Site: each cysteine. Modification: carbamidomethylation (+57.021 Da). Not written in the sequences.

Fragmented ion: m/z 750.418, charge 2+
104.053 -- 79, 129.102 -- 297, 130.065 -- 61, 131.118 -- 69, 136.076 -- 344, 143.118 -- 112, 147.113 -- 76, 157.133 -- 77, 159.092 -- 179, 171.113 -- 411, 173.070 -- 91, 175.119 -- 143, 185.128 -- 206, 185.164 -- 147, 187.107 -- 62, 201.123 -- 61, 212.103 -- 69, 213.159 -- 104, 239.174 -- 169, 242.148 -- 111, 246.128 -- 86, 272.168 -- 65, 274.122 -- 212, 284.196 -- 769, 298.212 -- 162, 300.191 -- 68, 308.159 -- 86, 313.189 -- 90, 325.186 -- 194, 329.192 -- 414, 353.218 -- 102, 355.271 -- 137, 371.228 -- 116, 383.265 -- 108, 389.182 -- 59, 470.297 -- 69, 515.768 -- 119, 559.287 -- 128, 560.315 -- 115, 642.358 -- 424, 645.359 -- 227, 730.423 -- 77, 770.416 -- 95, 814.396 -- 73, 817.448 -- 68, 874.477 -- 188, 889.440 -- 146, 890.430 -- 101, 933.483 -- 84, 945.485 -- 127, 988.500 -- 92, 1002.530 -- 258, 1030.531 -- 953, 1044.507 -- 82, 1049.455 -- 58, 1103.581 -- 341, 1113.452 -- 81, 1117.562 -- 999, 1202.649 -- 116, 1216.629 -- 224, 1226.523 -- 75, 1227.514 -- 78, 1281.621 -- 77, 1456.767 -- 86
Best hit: VALVSPYQPEIQR
Estimated confidence: 0.99
Modified residues: none
Formula: C68H110N18O20
Matched intensity: 55%
Bonds covered: 8 of 12
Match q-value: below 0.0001
Neutral mass: 1498.821 Da
Labelled peaks: 136.076 -> Imm-Y; 143.118 -> a2; 157.133 -> internal AL-CO; 171.113 -> b2; 175.119 -> y1; 185.128 -> internal AL; 185.164 -> internal LV-CO; 187.107 -> internal VS; 213.159 -> internal LV; 242.148 -> internal IQ; 284.196 -> b3; 300.191 -> internal LVS; 355.271 -> a4; 371.228 -> internal ALVS; 383.265 -> b4; 389.182 -> internal PYQ; 470.297 -> b5; 515.768 -> y8 2+; 559.287 -> y9 2+; 642.358 -> y5; 770.416 -> y6; 933.483 -> y7; 1030.531 -> y8; 1117.562 -> y9; 1216.629 -> y10

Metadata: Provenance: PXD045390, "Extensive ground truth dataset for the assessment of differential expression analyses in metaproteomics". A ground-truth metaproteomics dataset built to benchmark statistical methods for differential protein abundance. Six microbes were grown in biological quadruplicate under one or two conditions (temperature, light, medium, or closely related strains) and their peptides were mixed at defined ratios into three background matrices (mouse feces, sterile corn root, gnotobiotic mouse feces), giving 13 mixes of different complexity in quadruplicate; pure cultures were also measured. The sample was digested using trypsin. Fragmentation by HCD; spectra measured on Orbitrap Exploris 480.